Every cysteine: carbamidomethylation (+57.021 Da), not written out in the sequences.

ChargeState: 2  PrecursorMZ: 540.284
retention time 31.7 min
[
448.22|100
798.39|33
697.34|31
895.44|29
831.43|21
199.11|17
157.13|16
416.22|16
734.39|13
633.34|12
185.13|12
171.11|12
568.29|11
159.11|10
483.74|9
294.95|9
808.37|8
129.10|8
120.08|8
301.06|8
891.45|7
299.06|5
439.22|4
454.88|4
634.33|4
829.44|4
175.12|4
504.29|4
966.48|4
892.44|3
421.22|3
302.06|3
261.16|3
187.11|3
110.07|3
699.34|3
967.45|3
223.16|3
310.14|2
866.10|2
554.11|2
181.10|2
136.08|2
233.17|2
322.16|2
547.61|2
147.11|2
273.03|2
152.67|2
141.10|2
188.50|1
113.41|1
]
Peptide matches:
1. IAPTEFVM[+15.9949]R | secure, 99%
Modified residues: oxidation on M8 | Intensity explained: 74% | Bonds covered: 8 of 8 | Protein match: LIM homeobox transcription factor 1-beta (LMX1B, O60663) | Residues: 122-130 | Taxon: Homo sapiens | Residues whose order the peaks leave open: none
Fragment assignments:
ion	m/z
immonium F	120.08
a2	157.13
internal PT-CO	171.11
y1	175.12
internal PT-H2O	181.10
b2	185.13
internal PT	199.11
y2	322.16
y7-CH4SO 2+	416.22
y3	421.22
y7-H2O 2+	439.22
y7 2+	448.22
y8 2+	483.74
y4-CH4SO	504.29
y4	568.29
y5-CH4SO	633.34
y5	697.34
y6	798.39
y7-CH4SO	831.43
y7	895.44
y8	966.48

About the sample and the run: Source organism: Homo sapiens. Digestion enzyme: trypsin. Fragmentation method: HCD.